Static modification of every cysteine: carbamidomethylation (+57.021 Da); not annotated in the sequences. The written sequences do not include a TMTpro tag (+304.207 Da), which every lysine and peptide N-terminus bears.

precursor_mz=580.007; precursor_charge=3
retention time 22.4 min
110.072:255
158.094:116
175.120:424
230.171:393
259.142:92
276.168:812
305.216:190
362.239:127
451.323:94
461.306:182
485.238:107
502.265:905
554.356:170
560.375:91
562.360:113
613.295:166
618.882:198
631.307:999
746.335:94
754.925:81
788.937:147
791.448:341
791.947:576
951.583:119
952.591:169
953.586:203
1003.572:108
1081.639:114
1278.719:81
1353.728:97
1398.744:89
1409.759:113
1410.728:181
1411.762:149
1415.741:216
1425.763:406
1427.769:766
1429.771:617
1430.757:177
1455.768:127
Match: GVVKDEPETR
Estimated confidence: very strong, 99%
Could also be: nothing close
Chemical formula: C63[13C]14H130N16[15N]4O24
Monoisotopic mass: 1736.9918 Da
Bond coverage: 8 of 9
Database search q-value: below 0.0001
From protein: Insulin-like growth factor 1 receptor (Igf1r, Q60751)
Taxon: Mus musculus
Observed mass: 1736.999 Da
Order not shown by the fragments: P7-E8
Fragment ions: 175.120 (y1 +R) | 276.168 (y2 +T) | 502.265 (y4 +PE) | 631.307 (y5 +E) | 746.335 (y6 +D) | 362.239 (b1 +G) | 461.306 (b2 +V) | 560.375 (b3 +V) | 554.356 (b5 2+ +KD) | 618.882 (b6 2+ +E) | 158.094 (y1-NH3) | 259.142 (y2-NH3) | 485.238 (y4-NH3) | 613.295 (y5-H2O) | 305.216 (cleaved tag)

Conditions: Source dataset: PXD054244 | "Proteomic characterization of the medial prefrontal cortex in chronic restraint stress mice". Species: Mus musculus. Experimental condition: material: medial prefrontal cortex. The sample was digested using trypsin. MS instrument: Orbitrap Fusion Lumos.